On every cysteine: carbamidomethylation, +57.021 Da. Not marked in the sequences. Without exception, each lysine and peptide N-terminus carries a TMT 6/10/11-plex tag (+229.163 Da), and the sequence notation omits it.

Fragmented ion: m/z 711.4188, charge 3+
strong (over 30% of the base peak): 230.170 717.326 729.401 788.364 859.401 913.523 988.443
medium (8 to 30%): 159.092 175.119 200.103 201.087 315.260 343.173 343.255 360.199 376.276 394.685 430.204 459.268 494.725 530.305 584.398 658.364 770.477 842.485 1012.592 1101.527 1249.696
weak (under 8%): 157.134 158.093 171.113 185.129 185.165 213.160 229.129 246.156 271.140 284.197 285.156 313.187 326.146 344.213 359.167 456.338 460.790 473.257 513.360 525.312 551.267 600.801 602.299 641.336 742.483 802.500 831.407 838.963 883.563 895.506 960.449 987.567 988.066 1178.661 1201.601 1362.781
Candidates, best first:
- ILGAWLAEETSSLRK (0.99)
Modifications: only the fixed ones | Molecular formula: C91[13C]8H164N22[15N]2O27 | Error: -2.9 ppm | Bond coverage: 10 of 14 | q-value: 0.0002 | Taxon: Homo sapiens | Measured neutral mass: 2131.235 Da
Matched peaks: 159.092 imm(W) | 230.170 intact tag | 315.260 a1 | 343.255 b1 | 376.276 y1 | 456.338 b2 | 460.790 y6++ | 513.360 b3 | 525.312 y7++ | 584.398 b4 | 742.483 a5 | 770.477 b5 | 802.500 y5-NH3 | 838.963 y13++ | 883.563 b6 | 895.506 y14++ | 1178.661 y8 | 1249.696 y9 | 1362.781 y10

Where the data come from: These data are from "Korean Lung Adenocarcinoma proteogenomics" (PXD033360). The biological source of the sample is Homo sapiens. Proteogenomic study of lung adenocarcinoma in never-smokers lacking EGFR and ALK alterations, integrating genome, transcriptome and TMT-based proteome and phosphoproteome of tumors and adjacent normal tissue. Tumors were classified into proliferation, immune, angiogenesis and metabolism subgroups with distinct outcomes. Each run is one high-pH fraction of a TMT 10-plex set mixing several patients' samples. Sample conditions: material: lung tissue; clinical group: never-smoker lung adenocarcinoma without EGFR or ALK alteration; extract: tryptic peptides, high-pH reversed-phase fraction, global proteome; fraction: 1. The peptides come from proteins digested with trypsin. Fragmentation was carried out by HCD, with Q Exactive as the instrument.